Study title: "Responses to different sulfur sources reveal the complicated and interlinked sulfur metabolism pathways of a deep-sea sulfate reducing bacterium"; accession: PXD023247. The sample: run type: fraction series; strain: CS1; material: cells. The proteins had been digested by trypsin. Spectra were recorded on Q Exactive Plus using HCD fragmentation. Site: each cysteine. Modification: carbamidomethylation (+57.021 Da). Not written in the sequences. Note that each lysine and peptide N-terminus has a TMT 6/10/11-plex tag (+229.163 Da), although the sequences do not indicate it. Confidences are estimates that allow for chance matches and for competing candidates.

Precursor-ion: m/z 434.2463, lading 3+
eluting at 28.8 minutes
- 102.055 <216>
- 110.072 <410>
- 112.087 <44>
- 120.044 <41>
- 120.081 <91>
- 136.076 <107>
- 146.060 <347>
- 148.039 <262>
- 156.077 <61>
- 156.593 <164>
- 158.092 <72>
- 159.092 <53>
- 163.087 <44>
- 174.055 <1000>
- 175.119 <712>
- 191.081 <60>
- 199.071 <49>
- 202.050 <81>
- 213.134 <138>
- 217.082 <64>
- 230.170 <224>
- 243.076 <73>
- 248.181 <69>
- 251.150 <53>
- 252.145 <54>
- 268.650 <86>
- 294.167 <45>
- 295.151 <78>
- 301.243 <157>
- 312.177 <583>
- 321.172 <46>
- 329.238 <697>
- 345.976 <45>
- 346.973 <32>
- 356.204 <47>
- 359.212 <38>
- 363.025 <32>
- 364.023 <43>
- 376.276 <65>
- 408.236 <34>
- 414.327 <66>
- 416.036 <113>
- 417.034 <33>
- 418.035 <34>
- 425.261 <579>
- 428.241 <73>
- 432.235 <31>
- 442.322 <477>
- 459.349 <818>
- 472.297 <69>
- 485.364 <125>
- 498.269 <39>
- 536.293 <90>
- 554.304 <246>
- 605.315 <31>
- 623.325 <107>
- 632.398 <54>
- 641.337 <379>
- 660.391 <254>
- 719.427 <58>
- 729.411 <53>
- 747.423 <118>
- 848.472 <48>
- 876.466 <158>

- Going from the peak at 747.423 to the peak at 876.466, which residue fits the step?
  A residue mass of 129.043, that of glutamate (E), matches the observed gap of 129.043.

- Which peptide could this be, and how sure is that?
  VIW[Dioxidation]SELHR - 90%

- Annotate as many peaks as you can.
  175.12 (y1+), 312.18 (y2+), 156.59 (y2++), 425.26 (y3+), 213.13 (y3++), 554.30 (y4+), 641.34 (y5+), 321.17 (y5++), 329.24 (b1+), 442.32 (b2+), 660.39 (b3+), 747.42 (b4+), 876.47 (b5+), 158.09 (y1-NH3+), 294.17 (y2-H2O+), 295.15 (y2-NH3+), 408.24 (y3-NH3+), 536.29 (y4-H2O+), 268.65 (y4-H2O++), 623.33 (y5-H2O+), 729.41 (b4-H2O+), 301.24 (a1+), 414.33 (a2+), 632.40 (a3+), 719.43 (a4+), 848.47 (a5+), 428.24 (precursor-H2O+++), 199.07 (SE-H2O internal), 217.08 (SE internal), 251.15 (LH internal), 102.06 (immonium E), 110.07 (immonium H), 112.09 (immonium R-NH3), 159.09 (immonium W), 230.17 (tag ion)